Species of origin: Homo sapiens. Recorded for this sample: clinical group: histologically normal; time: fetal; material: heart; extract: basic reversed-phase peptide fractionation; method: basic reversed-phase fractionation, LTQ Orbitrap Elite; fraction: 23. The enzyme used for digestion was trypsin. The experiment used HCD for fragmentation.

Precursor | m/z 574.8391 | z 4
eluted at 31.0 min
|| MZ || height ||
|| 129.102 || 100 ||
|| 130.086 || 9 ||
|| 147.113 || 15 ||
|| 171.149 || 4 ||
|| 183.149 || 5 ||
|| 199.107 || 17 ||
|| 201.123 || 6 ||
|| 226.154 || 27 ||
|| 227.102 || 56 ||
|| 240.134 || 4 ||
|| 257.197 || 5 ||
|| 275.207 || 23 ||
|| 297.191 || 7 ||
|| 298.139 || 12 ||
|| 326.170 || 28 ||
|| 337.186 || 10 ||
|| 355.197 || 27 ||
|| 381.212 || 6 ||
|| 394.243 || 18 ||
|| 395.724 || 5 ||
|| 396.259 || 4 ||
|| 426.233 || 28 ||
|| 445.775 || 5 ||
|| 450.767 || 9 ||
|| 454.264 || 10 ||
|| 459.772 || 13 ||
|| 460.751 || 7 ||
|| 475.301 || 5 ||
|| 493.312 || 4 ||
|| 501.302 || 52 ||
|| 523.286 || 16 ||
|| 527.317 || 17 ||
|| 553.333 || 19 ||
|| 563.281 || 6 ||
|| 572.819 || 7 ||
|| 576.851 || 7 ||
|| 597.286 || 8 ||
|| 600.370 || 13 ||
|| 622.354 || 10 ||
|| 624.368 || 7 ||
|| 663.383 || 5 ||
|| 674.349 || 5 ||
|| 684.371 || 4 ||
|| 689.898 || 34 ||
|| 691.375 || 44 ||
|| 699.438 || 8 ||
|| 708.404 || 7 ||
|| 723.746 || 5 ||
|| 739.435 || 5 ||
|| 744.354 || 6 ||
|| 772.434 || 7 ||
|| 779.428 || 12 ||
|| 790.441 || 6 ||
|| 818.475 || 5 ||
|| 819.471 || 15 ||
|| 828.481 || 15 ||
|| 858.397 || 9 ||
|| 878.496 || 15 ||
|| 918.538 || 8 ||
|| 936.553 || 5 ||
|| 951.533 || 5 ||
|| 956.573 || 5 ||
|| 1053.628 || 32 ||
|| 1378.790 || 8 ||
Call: KPEAPPAKVPEVPKEVVPEKK (very high)
Cleavages seen: 16 of 20; From protein: Titin (TTN, Q8WZ42); Residues: 11668-11688; Protein's organism: Homo sapiens; Precursor neutral mass: 2295.327 Da; Stretches of unproven order: K1-P2, P6-A7, P10-E11, P18-E19
Ions assigned:
  129.102 y1-H2O
  130.086 y1-NH3
  147.113 y1
  199.107 int(PE-CO)
  226.154 b2
  227.102 int(PE)
  257.197 y2-H2O
  275.207 y2
  297.191 int(PAK)
  298.139 int(PEA)
  326.170 int(VPE)
  337.186 b3-H2O
  355.197 b3
  394.243 int(PPAK)
  396.259 int(PAKV)
  426.233 b4
  450.767 b9-H2O^2+
  454.264 int(KVPE)
  459.772 b9^2+
  493.312 int(PPAKV)
  501.302 y4
  523.286 b5
  527.317 y9^2+
  553.333 int(PKEVV)
  563.281 int(PEAPPA)
  572.819 b11^2+
  576.851 y10^2+
  600.370 y5
  622.354 b12^2+
  624.368 y17^3+
  663.383 a7
  674.349 b7-NH3
  689.898 y12^2+
  691.375 b7
  699.438 y6
  739.435 y13^2+
  790.441 b15-H2O^2+
  819.471 b8
  828.481 y7
  918.538 b9
  956.573 y8
  1053.628 y9
  1378.790 y12